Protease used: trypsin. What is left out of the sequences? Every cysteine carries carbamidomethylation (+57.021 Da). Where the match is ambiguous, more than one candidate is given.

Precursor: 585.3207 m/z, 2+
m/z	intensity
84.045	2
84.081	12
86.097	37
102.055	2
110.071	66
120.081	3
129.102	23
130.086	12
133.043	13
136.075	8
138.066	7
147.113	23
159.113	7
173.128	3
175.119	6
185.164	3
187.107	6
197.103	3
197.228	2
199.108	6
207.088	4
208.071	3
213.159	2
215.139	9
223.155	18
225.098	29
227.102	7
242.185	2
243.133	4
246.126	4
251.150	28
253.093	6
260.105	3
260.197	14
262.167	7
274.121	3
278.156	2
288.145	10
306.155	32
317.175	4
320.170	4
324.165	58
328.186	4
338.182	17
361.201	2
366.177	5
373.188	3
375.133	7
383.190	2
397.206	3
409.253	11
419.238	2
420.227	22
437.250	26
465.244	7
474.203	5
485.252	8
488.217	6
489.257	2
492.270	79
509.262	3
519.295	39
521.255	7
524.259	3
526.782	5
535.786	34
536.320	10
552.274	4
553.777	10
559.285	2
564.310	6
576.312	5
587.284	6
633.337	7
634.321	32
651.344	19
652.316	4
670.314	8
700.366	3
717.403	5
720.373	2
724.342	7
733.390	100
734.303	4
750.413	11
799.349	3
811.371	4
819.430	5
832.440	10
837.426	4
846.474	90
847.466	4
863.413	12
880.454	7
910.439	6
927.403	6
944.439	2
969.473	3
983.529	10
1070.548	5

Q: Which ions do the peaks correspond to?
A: 147.113 is y1 +K, 260.197 is y2 +L, 420.227 is y3 +C, 519.295 is y4 +V, 634.321 is y5 +D, 733.390 is y6 +V, 846.474 is y7 +L, 983.529 is y8 +H, 492.270 is y8++, 535.786 is y9++ +S, 187.107 is b2 +VS, 324.165 is b3 +H, 437.250 is b4 +L, 536.320 is b5 +V, 651.344 is b6 +D, 750.413 is b7 +V, 910.439 is b8 +C, 129.102 is y1-H2O, 130.086 is y1-NH3, 242.185 is y2-H2O, 526.782 is y9-H2O++, 306.155 is b3-H2O, 419.238 is b4-H2O, 633.337 is b6-H2O, 159.113 is a2, 409.253 is a4, 576.312 is precursor-H2O++, 185.164 is internal-LV-CO, 197.103 is internal-SH-CO, 207.088 is internal-SH-H2O, 213.159 is internal-LV, 223.155 is internal-HL-CO, 225.098 is internal-SH, 246.126 is internal-CL-CO, 251.150 is internal-HL, 260.105 is internal-VC, 274.121 is internal-CL, 320.170 is internal-SHL-H2O, 328.186 is internal-LVD, 338.182 is internal-SHL, 373.188 is internal-VCL, 375.133 is internal-DVC, 465.244 is internal-HLVD, 474.203 is internal-VDVC, 488.217 is internal-DVCL, 84.081 is immonium K-NH3, 86.097 is immonium L/I, 110.071 is immonium H, 133.043 is immonium C(cam)

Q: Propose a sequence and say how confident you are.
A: VSHLVDVCLK [0.99]

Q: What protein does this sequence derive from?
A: Uncharacterized protein (SMACR_05521, A0A8S8ZW50), residues 239 to 248.

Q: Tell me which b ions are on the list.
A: b2, b3, b4, b5, b6, b7 and b8.

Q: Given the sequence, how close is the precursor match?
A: The calculated value is m/z 585.3210, and the resulting error is -0.5 ppm.